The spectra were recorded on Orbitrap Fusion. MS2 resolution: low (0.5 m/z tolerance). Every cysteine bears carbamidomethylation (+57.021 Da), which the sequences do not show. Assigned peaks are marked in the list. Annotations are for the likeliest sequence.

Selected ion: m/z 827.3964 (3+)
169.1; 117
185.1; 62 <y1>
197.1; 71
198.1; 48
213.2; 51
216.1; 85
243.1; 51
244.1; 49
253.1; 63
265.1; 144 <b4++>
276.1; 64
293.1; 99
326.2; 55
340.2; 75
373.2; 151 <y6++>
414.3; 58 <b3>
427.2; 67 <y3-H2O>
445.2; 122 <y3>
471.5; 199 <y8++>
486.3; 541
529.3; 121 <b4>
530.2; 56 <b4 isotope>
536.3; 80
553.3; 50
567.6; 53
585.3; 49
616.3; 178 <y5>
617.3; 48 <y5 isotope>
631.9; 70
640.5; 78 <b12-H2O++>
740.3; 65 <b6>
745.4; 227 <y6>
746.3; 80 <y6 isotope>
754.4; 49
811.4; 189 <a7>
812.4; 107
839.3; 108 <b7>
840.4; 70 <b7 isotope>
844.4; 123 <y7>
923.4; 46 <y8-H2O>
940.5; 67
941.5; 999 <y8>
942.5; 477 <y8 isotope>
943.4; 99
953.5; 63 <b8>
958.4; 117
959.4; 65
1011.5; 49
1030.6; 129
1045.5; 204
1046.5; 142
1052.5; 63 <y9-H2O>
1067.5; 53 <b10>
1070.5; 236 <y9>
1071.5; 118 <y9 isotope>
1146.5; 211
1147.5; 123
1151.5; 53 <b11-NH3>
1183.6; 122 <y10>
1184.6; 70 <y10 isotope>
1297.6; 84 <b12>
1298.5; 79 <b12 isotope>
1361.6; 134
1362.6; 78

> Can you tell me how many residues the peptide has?
22 residues long.

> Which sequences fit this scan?
#1 LYHDPNVNGGTELEPVEGNPYR[Label:13C(6)15N(4)] | secure

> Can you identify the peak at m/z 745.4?
Peak m/z 745.4 -> y6: the last 6 residues (EGNPYR), charge 1+.

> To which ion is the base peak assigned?
The ion observed at m/z 941.5 is y8. It represents the last 8 residues (PVEGNPYR), charge 1+.

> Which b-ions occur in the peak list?
b3, b4, b6, b7, b8, b10 and b12.

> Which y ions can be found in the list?
y1, y3, y5, y6, y7, y8, y9 and y10.